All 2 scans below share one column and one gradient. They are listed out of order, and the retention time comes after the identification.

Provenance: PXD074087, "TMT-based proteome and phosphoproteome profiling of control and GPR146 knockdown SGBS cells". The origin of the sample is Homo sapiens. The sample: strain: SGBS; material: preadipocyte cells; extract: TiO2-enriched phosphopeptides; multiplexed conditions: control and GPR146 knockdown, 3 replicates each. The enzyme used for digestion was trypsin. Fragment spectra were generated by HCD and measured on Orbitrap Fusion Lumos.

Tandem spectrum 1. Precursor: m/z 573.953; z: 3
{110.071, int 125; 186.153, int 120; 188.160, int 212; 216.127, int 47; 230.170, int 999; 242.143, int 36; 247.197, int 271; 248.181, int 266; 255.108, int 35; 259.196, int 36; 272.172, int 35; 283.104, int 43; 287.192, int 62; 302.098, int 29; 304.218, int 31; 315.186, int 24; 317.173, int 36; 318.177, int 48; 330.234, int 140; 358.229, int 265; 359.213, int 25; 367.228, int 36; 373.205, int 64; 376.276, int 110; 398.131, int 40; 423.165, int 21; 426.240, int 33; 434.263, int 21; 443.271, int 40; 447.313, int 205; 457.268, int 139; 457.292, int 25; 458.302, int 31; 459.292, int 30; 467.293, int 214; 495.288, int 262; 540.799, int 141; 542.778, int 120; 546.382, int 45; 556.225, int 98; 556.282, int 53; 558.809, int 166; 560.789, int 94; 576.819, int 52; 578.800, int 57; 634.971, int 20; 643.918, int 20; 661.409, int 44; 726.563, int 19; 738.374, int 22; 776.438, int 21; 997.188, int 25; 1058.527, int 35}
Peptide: (+229.16)-GAHPS(+79.97)GGADDVAK(+229.16) (0.99)
Assigned peaks: 376.276 = y1; 447.313 = y2; 546.382 = y3; 661.409 = y4; 776.438 = y5; 287.192 = b1; 358.229 = b2; 495.288 = b3; 259.196 = a1; 330.234 = a2; 467.293 = a3; 302.098 = internal-ADD; 110.071 = immonium H; 230.170 = tag ion
RT (min): 22.1

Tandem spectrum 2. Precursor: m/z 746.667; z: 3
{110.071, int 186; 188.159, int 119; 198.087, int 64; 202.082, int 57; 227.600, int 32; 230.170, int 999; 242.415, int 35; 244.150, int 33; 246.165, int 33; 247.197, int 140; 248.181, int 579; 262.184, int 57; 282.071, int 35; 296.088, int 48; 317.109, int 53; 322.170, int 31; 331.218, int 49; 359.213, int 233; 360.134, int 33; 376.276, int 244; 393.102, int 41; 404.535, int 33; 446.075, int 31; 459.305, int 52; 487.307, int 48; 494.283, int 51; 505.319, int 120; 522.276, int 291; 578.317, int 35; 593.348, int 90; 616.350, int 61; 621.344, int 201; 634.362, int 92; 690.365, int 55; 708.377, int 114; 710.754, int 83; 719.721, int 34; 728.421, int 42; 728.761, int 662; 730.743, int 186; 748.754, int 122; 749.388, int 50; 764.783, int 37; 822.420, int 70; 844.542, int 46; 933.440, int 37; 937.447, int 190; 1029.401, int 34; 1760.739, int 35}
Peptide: (+229.16)-EYVSNDAAQS(+79.97)DDEEK(+229.16) (0.99)
Assigned peaks: 376.276 = y1; 505.319 = y2; 634.362 = y3; 749.388 = y4; 359.213 = b1; 522.276 = b2; 621.344 = b3; 708.377 = b4; 822.420 = b5; 937.447 = b6; 487.307 = y2-H2O; 616.350 = y3-H2O; 933.440 = y6-H3PO4; 690.365 = b4-H2O; 331.218 = a1; 494.283 = a2; 593.348 = a3; 317.109 = internal-SND; 230.170 = tag ion
RT (min): 31.7